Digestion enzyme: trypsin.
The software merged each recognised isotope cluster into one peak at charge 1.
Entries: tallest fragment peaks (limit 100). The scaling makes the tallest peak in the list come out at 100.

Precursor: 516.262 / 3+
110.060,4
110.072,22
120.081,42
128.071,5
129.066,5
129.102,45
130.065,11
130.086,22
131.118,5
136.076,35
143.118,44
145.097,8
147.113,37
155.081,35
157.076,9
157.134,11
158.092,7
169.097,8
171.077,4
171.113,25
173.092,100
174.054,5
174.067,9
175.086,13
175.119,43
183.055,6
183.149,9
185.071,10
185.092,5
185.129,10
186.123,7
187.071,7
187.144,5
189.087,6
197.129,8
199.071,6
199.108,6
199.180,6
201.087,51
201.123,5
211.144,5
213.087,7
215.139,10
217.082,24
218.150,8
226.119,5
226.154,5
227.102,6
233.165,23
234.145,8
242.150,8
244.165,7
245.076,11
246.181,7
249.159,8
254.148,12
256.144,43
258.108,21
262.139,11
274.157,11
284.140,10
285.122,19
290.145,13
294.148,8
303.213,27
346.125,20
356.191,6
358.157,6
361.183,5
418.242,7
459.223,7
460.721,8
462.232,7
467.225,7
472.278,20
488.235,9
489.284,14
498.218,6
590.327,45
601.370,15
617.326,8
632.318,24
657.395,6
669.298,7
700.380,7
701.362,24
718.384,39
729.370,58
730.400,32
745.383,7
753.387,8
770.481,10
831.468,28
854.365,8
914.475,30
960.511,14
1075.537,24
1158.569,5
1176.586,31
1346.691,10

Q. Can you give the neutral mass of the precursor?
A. That works out to 1545.764 Da: (m/z − 1.00728) × 3.

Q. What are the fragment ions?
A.
173.092,a2
729.370,y13-H2O++
201.087,b2
129.102,y1-H2O
590.327,y5
718.384,y6
147.113,y1
1176.586,y10
831.468,y7
303.213,y2
1075.537,y9
701.362,y6-NH3
130.086,y1-NH3
258.108,b3
346.125,int(TDE)
960.511,y8
1346.691,y12
418.242,y3
700.380,y6-H2O
1158.569,y10-H2O

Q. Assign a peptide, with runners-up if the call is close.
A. AEGLTDELQTADRK
Confidence: 99%

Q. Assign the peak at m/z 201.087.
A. The identity of the m/z 201.087 peak is b2: the first 2 residues (AE), charge 1+.

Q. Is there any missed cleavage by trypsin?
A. The enzyme failed to cut after R13, giving a count of 1.